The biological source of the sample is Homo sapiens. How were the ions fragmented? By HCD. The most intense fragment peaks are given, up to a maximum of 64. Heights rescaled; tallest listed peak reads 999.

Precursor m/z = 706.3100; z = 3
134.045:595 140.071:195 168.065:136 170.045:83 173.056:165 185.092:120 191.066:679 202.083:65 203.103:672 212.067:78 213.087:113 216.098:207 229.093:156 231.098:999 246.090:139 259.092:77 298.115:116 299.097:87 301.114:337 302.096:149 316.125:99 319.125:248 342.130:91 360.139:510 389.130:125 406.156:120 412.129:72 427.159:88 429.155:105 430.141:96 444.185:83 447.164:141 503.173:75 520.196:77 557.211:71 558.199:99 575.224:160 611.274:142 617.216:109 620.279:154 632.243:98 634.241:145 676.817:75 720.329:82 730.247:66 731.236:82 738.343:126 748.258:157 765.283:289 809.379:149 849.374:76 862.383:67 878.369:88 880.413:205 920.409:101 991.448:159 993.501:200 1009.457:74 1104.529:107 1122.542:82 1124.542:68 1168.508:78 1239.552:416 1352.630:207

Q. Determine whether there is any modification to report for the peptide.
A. No, nothing to report.

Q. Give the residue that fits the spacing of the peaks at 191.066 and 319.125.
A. Gap 128.059: glutamine (Q), residue mass 128.059.

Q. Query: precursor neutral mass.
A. Using (m/z − 1.00728) × 3, the mass is 2115.908 Da.

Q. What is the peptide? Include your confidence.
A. {"TEEPTVHSSEAAIMNNSQGD": 0.99}

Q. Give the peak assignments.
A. 134.05: y1 +D, 191.07: y2 +G, 319.13: y3 +Q, 406.16: y4 +S, 520.20: y5 +N, 634.24: y6 +N, 765.28: y7 +M, 878.37: y8 +I, 231.10: b2 +TE, 360.14: b3 +E, 1168.51: b11, 1239.55: b12 +A, 620.28: b12++, 1352.63: b13 +I, 676.82: b13++, 173.06: y2-H2O, 301.11: y3-H2O, 302.10: y3-NH3, 389.13: y4-NH3, 503.17: y5-NH3, 617.22: y6-NH3, 748.26: y7-NH3, 213.09: b2-H2O, 342.13: b3-H2O, 611.27: b12-H2O++, 203.10: a2, 202.08: int NS, 216.10: int SQ, 229.09: int NN, 246.09: int MN, 259.09: int EE, 298.12: int NNS-H2O, 316.13: int NNS, 444.19: int NNSQ, 447.16: int MNNS

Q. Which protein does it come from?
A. Cilia- and flagella-associated protein 36 (CFAP36, Q96G28), residues 185 to 204.